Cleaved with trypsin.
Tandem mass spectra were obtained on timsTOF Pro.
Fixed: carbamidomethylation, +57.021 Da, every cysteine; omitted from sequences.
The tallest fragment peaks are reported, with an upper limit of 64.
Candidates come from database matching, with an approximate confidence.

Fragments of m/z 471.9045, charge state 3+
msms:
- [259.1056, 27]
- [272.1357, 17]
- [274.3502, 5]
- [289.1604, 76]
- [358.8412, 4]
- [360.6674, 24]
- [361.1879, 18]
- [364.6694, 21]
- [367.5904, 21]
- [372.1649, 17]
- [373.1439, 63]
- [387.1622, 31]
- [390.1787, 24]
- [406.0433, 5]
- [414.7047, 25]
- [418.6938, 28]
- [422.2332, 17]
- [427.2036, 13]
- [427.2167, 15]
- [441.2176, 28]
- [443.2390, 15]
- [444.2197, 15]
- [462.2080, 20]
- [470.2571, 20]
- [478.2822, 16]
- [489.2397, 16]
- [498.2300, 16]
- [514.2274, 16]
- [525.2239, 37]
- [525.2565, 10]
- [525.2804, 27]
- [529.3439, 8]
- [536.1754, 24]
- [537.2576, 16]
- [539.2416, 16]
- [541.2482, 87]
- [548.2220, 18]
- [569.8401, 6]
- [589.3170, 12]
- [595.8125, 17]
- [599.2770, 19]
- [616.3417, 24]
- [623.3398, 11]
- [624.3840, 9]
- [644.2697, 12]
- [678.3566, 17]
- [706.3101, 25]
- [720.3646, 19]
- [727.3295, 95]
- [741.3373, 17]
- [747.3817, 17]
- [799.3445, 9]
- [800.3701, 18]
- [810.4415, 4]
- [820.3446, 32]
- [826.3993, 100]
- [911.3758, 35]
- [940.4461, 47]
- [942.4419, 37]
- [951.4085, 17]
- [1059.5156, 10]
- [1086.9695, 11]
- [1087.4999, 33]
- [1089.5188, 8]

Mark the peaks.
- y2-NH3, 272.1357
- y2, 289.1604
- internal FNV, 361.1879
- y3-NH3, 387.1622
- internal QFN, 390.1787
- y7-NH3^2, 462.2080
- internal NVWH, 537.2576
- y4, 541.2482
- y9-H2O^2, 599.2770
- y5, 727.3295
- y6, 826.3993
- y7, 940.4461
- y8, 1087.4999

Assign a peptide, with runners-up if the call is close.
  VVQFNVWHDNR	0.99